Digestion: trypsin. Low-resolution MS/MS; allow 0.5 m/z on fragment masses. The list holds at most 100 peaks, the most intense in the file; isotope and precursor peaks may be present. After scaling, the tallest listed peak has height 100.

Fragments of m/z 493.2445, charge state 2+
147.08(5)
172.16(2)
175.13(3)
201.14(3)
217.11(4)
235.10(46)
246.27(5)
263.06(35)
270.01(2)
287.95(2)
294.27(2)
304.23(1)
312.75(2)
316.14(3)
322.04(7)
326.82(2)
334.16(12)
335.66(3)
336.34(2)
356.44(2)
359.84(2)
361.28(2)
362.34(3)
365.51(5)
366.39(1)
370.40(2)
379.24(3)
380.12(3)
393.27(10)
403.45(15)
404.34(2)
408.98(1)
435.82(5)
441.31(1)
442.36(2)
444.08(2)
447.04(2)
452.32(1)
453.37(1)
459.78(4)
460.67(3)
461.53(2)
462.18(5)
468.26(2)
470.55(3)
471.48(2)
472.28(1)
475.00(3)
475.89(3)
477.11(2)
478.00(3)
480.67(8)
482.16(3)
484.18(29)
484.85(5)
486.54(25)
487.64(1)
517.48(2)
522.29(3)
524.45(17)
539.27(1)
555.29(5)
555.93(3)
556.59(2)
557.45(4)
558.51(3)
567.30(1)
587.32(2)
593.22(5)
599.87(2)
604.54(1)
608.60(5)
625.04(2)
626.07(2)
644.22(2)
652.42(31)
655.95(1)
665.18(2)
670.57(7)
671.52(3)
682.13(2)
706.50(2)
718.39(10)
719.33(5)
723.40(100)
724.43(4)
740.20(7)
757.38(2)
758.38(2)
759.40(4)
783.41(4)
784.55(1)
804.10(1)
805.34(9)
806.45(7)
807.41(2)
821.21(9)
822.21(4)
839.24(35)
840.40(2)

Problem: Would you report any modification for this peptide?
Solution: No, none.

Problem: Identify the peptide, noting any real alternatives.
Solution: DFAQMFVK, 0.99

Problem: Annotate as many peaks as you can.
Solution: 147.08 (y1), 246.27 (y2), 393.27 (y3), 524.45 (y4), 652.42 (y5), 723.40 (y6), 263.06 (b2), 334.16 (b3), 462.18 (b4), 593.22 (b5), 740.20 (b6), 839.24 (b7), 316.14 (b3-18), 821.21 (b7-18), 235.10 (a2), 484.18 (parent-18^2), 724.43 (y6 M+1), 822.21 (b7-18 M+1), 840.40 (b7 M+1)

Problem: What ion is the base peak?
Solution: What appears at m/z 723.40 is y6, namely the last 6 residues (AQMFVK), charge 1+.

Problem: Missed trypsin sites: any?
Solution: Missed sites: 0.

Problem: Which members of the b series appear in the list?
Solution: b2, b3, b4, b5, b6 and b7.